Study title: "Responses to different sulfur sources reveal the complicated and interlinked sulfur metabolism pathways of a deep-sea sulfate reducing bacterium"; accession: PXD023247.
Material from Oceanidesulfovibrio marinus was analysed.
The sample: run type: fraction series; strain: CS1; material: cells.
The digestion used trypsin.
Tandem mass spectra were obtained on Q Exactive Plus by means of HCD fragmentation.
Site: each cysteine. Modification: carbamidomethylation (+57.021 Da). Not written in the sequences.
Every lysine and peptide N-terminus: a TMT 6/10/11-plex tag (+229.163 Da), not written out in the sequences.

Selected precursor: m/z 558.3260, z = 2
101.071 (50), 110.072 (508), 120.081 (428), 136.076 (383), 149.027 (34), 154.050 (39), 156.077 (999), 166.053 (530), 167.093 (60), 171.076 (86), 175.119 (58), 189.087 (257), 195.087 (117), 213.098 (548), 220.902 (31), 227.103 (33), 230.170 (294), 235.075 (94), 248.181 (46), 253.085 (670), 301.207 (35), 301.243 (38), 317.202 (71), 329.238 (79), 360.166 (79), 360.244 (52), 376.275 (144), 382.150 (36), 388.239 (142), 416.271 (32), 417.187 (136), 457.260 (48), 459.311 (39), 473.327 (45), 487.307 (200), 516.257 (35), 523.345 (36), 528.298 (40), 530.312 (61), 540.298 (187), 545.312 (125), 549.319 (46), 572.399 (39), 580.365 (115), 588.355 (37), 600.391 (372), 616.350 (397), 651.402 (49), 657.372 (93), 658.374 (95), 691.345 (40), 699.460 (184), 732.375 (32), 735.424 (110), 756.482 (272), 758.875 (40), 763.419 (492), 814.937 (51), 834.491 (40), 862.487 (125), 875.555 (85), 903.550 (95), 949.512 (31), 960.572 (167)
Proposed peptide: GTVLVGFGH 99%
Chemical formula: C49[13C]4H83N12[15N]O13 | Monoisotopic mass: 1114.6338 Da | Matched intensity: 49% | Cleavage: one end was not made by the enzyme | Order not fixed by the main ion series: G1-T2
Fragment ions:
| m/z | ion |
|---|---|
| 110.072 | imm(H) |
| 120.081 | imm(F) |
| 156.077 | y1 |
| 195.087 | y2-H2O |
| 213.098 | y2 |
| 230.170 | cleaved tag |
| 360.166 | y3 |
| 360.244 | a2 |
| 388.239 | b2 |
| 417.187 | y4 |
| 459.311 | a3 |
| 487.307 | b3 |
| 516.257 | y5 |
| 549.319 | prec-H2O^2+ |
| 572.399 | a4 |
| 600.391 | b4 |
| 699.460 | b5 |
| 756.482 | b6 |
| 875.555 | a7 |
| 903.550 | b7 |
| 960.572 | b8 |